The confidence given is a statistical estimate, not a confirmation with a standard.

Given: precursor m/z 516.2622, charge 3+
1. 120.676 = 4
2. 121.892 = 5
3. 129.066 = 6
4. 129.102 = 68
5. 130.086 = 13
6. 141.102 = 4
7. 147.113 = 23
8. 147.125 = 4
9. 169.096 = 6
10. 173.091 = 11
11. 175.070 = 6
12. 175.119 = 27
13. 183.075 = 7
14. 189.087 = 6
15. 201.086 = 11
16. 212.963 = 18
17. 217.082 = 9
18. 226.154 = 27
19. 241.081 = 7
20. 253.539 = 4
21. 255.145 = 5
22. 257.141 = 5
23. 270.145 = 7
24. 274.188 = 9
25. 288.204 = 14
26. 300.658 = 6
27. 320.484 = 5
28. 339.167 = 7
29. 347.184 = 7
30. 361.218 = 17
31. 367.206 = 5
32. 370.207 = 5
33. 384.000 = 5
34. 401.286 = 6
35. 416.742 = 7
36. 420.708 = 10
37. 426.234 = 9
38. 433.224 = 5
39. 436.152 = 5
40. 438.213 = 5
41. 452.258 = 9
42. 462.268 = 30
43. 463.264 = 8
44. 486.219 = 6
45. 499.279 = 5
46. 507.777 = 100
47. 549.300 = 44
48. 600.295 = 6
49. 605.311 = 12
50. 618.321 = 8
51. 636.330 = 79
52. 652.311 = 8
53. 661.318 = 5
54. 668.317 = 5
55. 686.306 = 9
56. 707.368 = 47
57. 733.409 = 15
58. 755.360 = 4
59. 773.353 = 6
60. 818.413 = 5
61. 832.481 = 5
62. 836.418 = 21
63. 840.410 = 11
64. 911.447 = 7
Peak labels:
* 141.102 = internal PA-CO
* 169.096 = internal PA
* 173.091 = internal AT
* 175.070 = internal SS
* 175.119 = y1
* 183.075 = internal EA-H2O
* 189.087 = internal TS
* 201.086 = internal EA
* 217.082 = internal SE
* 226.154 = b2
* 270.145 = internal PAT
* 274.188 = y2
* 347.184 = b7-H2O++
* 361.218 = y3
* 420.708 = b8++
* 462.268 = y4
* 486.219 = internal PATSE
* 549.300 = y5
* 618.321 = y6-H2O
* 636.330 = y6
* 652.311 = y13-H2O++
* 661.318 = y13++
* 707.368 = y7
* 836.418 = y8
* 840.410 = b8
* 911.447 = b9
Candidate: PKPATSEEASSTSVR
Match confidence: high, 99%
Modifications: none
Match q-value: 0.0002
Protein match: MICOS complex subunit MIC60 (IMMT, F1MXX0)
Species: Bos taurus
Precursor neutral mass: 1545.765 Da

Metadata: Species of origin: Bos taurus. Recorded for this sample: strain: German Holstein; material: kidney cortex and medulla; medium: total mixed ration, 15% crude protein. The digesting enzyme was trypsin. Data acquired on Q Exactive HF.